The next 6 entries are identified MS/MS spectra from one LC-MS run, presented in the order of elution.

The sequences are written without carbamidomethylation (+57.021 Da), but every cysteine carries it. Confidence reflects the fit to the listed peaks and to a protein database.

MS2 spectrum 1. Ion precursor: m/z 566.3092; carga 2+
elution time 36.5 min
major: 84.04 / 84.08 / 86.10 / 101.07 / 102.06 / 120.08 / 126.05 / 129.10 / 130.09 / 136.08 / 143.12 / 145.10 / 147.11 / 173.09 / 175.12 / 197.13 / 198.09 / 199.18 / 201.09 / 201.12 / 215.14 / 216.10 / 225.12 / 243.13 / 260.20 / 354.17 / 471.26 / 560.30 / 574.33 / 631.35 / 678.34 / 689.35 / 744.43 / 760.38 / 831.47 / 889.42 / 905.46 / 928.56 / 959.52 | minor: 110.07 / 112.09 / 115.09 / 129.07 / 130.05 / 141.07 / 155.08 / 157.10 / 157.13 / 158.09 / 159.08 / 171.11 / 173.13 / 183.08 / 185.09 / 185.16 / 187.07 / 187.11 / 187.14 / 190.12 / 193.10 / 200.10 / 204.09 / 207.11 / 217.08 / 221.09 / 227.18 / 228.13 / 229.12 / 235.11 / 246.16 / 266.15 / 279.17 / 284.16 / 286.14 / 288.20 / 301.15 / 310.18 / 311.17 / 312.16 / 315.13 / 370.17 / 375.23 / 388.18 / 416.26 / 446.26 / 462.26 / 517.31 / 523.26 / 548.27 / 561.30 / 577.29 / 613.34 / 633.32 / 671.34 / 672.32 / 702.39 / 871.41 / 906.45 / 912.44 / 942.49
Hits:
* TAQSLGGTGALR: high, 99%
Precursor mass error: -0.5 ppm
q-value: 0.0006
Order not fixed by the main ion series: T1-A2, G9-A10
Peak annotations:
| m/z | ion |
|---|---|
| 175.12 | y1 |
| 288.20 | y2 |
| 416.26 | y4 |
| 517.31 | y5 |
| 574.33 | y6 |
| 631.35 | y7 |
| 744.43 | y8 |
| 831.47 | y9 |
| 959.52 | y10 |
| 173.09 | b2 |
| 301.15 | b3 |
| 388.18 | b4 |
| 158.09 | y1-NH3 |
| 613.34 | y7-H2O |
| 942.49 | y10-NH3 |
| 471.26 | y10-H2O²⁺ |
| 155.08 | b2-H2O |
| 370.17 | b4-H2O |
| 145.10 | a2 |
| 198.09 | GGT-H2O internal |
| 216.10 | GGT internal |
| 228.13 | LGG internal |
| 84.04 | Imm-Q-NH3 |
| 86.10 | Imm-L/I |
| 101.07 | Imm-Q |
| 112.09 | Imm-R-NH3 |

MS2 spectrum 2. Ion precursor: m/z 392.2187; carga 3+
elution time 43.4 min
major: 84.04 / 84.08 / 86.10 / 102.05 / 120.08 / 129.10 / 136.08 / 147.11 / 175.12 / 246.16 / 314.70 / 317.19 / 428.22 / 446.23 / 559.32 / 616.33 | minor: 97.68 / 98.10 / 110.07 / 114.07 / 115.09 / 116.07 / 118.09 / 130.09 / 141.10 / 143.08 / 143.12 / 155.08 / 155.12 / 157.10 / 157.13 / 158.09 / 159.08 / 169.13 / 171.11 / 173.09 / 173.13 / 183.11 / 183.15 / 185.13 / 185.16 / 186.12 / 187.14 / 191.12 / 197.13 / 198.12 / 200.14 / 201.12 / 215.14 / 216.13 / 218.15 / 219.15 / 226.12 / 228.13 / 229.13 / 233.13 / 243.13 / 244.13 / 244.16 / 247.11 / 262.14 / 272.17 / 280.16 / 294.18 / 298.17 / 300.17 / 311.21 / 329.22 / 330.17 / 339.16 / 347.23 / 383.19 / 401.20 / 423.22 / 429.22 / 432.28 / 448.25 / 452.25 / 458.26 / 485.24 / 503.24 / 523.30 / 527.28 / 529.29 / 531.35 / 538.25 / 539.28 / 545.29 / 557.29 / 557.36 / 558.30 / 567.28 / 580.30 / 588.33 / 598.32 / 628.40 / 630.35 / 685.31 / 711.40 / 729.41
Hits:
* SKIESALEAAR: high, 98%
Precursor mass error: -0.9 ppm
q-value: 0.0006
Order not fixed by the main ion series: S1-K2
Peak annotations:
| m/z | ion |
|---|---|
| 175.12 | y1 |
| 246.16 | y2 |
| 317.19 | y3 |
| 446.23 | y4 |
| 559.32 | y5 |
| 280.16 | y5²⁺ |
| 630.35 | y6 |
| 216.13 | b2 |
| 329.22 | b3 |
| 458.26 | b4 |
| 545.29 | b5 |
| 616.33 | b6 |
| 729.41 | b7 |
| 158.09 | y1-NH3 |
| 229.13 | y2-NH3 |
| 300.17 | y3-NH3 |
| 428.22 | y4-H2O |
| 198.12 | b2-H2O |
| 311.21 | b3-H2O |
| 527.28 | b5-H2O |
| 598.32 | b6-H2O |
| 711.40 | b7-H2O |
| 588.33 | a6 |
| 115.09 | AA-CO internal |
| 143.08 | AA internal |
| 157.13 | AL-CO internal |
| 159.08 | SA internal |
| 185.13 | AL internal |
| 215.14 | IE-CO internal |
| 243.13 | IE internal |
| 330.17 | IES internal |
| 401.20 | IESA internal |
| 84.04 | Imm-E-H2O |
| 84.08 | Imm-K-NH3 |
| 86.10 | Imm-L/I |
| 102.05 | Imm-E |

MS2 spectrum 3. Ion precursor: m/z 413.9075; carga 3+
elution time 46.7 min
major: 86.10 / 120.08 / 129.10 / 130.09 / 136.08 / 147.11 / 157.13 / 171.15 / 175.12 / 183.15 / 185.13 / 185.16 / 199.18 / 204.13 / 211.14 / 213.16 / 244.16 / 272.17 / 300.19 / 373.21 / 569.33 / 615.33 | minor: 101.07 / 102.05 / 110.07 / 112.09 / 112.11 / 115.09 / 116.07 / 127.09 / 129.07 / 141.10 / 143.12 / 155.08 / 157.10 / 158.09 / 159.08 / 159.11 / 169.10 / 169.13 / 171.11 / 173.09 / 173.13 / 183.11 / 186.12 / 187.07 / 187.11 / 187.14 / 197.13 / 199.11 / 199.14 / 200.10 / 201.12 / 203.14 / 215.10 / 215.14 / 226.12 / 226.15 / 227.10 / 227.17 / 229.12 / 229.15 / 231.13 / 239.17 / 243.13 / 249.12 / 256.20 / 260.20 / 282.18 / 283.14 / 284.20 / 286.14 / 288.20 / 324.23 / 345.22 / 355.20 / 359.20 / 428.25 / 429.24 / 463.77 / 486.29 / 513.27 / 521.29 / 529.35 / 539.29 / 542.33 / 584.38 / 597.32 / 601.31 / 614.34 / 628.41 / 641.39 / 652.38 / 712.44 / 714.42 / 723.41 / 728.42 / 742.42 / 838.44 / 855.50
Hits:
* VVDALGRPIDGK: high, 99%
Precursor mass error: +1.9 ppm
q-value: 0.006
Order not fixed by the main ion series: G6-D10
Peak annotations:
| m/z | ion |
|---|---|
| 147.11 | y1 |
| 204.13 | y2 |
| 742.42 | y7 |
| 855.50 | y8 |
| 428.25 | y8²⁺ |
| 463.77 | y9²⁺ |
| 521.29 | y10²⁺ |
| 199.14 | b2 |
| 129.10 | y1-H2O |
| 130.09 | y1-NH3 |
| 186.12 | y2-H2O |
| 187.11 | y2-NH3 |
| 171.15 | a2 |
| 286.14 | VDA internal |
| 86.10 | Imm-L/I |
| 112.09 | Imm-R-NH3 |

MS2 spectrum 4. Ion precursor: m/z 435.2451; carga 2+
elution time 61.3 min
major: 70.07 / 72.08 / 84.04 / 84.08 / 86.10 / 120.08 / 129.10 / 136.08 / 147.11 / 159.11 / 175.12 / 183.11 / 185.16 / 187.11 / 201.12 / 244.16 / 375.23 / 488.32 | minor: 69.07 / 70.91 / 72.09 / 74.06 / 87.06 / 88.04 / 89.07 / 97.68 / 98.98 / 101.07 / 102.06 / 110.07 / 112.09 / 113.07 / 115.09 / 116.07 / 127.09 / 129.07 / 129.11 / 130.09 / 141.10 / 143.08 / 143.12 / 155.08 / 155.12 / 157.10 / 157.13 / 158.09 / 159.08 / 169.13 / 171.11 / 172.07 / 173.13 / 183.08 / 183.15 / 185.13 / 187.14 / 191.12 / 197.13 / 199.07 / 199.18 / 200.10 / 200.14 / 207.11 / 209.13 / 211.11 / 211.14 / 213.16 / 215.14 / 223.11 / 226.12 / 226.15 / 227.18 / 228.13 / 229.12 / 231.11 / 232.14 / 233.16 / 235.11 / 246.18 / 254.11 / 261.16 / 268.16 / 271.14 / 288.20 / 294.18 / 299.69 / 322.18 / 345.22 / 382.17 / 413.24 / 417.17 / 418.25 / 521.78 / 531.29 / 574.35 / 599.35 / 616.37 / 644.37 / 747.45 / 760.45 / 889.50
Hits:
* [-17.0265]-QAAQISLR: high, 99%
Precursor mass error: -1.2 ppm
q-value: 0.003
Order not fixed by the main ion series: Q1-A2
Peak annotations:
| m/z | ion |
|---|---|
| 175.12 | y1 |
| 288.20 | y2 |
| 375.23 | y3 |
| 488.32 | y4 |
| 616.37 | y5 |
| 183.08 | b2 |
| 254.11 | b3 |
| 382.17 | b4 |
| 158.09 | y1-NH3 |
| 599.35 | y5-NH3 |
| 299.69 | y5-H2O²⁺ |
| 84.04 | a1 |
| 155.08 | a2 |
| 226.12 | a3 |
| 271.14 | AAQ internal |
| 86.10 | Imm-L/I |
| 101.07 | Imm-Q |
| 112.09 | Imm-R-NH3 |
| 129.11 | Imm-R |

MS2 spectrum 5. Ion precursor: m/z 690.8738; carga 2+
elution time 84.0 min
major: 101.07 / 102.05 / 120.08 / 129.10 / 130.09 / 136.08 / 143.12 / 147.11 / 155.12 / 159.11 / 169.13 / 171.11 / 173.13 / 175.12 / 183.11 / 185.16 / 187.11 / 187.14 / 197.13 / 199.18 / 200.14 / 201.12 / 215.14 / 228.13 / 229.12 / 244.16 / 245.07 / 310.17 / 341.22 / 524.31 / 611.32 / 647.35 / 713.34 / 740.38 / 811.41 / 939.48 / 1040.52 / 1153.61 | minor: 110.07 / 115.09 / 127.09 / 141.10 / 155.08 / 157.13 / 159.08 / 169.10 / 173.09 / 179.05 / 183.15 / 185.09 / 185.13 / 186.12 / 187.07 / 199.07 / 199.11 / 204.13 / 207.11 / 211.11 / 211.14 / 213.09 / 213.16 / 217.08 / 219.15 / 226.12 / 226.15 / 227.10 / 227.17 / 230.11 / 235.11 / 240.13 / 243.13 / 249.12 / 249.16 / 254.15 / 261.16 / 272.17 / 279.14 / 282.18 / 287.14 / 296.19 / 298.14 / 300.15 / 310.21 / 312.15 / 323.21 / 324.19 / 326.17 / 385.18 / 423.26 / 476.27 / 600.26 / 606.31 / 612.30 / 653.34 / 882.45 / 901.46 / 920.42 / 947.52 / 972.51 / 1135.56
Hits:
* NLLTGAASETIYK: high, 99%
Precursor mass error: +2.5 ppm
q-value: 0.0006
Order not fixed by the main ion series: N1-L2
Peak annotations:
| m/z | ion |
|---|---|
| 147.11 | y1 |
| 310.17 | y2 |
| 423.26 | y3 |
| 524.31 | y4 |
| 653.34 | y5 |
| 740.38 | y6 |
| 811.41 | y7 |
| 882.45 | y8 |
| 939.48 | y9 |
| 1040.52 | y10 |
| 1153.61 | y11 |
| 228.13 | b2 |
| 341.22 | b3 |
| 129.10 | y1-H2O |
| 130.09 | y1-NH3 |
| 211.11 | b2-NH3 |
| 323.21 | b3-H2O |
| 324.19 | b3-NH3 |
| 200.14 | a2 |
| 230.11 | TGA internal |
| 287.14 | GAAS internal |
| 102.05 | Imm-E |
| 136.08 | Imm-Y |

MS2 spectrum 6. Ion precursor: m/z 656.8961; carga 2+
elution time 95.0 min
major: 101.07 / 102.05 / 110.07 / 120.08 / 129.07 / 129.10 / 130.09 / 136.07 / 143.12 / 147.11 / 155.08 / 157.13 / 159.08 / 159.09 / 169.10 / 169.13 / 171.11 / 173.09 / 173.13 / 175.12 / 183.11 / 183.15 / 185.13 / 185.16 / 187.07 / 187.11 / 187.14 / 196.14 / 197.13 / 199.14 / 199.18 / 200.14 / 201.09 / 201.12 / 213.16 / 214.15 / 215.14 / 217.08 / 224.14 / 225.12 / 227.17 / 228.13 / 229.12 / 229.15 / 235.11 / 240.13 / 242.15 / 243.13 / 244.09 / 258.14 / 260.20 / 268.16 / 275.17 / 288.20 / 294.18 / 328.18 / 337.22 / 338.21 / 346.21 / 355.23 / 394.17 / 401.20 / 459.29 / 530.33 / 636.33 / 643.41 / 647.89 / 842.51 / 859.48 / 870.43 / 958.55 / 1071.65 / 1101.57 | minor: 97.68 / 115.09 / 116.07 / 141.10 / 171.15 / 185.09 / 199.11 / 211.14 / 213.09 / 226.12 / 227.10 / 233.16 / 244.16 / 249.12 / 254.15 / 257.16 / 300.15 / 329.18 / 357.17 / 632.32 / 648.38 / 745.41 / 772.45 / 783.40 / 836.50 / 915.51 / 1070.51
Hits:
* QILVSELALAQK: high, 99%
Precursor mass error: +1.1 ppm
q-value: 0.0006
Order not fixed by the main ion series: Q1-I2
Peak annotations:
| m/z | ion |
|---|---|
| 147.11 | y1 |
| 275.17 | y2 |
| 346.21 | y3 |
| 459.29 | y4 |
| 530.33 | y5 |
| 643.41 | y6 |
| 772.45 | y7 |
| 859.48 | y8 |
| 958.55 | y9 |
| 1071.65 | y10 |
| 242.15 | b2 |
| 355.23 | b3 |
| 129.10 | y1-H2O |
| 130.09 | y1-NH3 |
| 257.16 | y2-H2O |
| 258.14 | y2-NH3 |
| 329.18 | y3-NH3 |
| 224.14 | b2-H2O |
| 225.12 | b2-NH3 |
| 337.22 | b3-H2O |
| 338.21 | b3-NH3 |
| 101.07 | a1 |
| 214.15 | a2 |
| 647.89 | precursor-H2O²⁺ |
| 648.38 | precursor-NH3²⁺ |
| 401.20 | SELA internal |
| 102.05 | Imm-E |

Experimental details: For digestion, trypsin was used. Spectra were acquired by HCD fragmentation; the instrument was Q Exactive Plus.